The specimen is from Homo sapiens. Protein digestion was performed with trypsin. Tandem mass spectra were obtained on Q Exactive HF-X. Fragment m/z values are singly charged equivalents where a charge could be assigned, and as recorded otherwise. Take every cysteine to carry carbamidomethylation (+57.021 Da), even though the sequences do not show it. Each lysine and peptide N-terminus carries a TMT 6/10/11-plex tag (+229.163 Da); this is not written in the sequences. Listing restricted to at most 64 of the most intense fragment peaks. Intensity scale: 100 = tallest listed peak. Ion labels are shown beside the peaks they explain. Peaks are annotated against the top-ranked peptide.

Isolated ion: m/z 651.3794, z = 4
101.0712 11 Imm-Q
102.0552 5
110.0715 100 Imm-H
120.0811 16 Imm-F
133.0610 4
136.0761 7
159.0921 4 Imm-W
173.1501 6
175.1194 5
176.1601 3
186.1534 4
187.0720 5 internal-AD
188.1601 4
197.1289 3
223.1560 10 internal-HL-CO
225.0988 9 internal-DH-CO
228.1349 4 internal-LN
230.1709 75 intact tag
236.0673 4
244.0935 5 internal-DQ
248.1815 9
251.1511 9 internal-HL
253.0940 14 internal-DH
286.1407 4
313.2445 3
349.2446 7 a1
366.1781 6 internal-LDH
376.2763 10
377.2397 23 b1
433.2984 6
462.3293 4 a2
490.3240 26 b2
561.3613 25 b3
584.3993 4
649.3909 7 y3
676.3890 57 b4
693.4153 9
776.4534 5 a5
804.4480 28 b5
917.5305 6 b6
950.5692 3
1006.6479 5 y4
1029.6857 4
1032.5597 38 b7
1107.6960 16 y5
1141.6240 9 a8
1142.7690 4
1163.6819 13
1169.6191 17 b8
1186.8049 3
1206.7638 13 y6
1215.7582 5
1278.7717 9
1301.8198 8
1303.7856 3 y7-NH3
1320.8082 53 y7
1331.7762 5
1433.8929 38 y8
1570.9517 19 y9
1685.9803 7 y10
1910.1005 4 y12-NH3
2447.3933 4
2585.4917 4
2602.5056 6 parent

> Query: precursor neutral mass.
That works out to 2601.488 Da: (m/z − 1.00728) × 4.

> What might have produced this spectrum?
1) FIADQLDHLNVTKKWS (very strong, 99%)

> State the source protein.
Large ribosomal subunit protein mL63 (MRPL57, Q9BQC6), residues 87 to 102.